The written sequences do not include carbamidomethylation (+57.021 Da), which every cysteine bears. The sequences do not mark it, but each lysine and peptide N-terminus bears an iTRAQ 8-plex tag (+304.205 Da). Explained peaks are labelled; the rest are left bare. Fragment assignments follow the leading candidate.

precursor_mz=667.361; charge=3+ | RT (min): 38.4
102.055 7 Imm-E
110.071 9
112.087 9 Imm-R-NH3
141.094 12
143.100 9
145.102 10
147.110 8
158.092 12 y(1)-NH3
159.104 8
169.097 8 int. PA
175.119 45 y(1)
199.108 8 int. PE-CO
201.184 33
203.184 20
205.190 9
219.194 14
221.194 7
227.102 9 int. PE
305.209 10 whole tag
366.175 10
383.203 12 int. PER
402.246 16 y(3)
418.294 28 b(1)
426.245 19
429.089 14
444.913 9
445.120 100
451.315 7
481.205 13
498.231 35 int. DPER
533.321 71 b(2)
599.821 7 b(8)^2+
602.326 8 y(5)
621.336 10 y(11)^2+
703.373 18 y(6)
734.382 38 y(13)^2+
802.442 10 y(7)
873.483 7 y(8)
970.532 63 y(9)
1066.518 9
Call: LDPERDPAVTAEQVR
Confidence: 99%
Mods: only the fixed ones
Chemical formula: C78[13C]7H142N25[15N]O29
Share of listed intensity explained: 57%
Bonds covered: 10 of 14
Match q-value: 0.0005

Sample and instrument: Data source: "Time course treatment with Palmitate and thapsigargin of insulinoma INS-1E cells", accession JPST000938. Organism: Rattus rattus. Experimental condition: material: INS-1E insulinoma cells; strain: INS-1E. The peptides come from proteins digested with trypsin. Precursors were fragmented using HCD; instrument: LTQ Orbitrap Velos.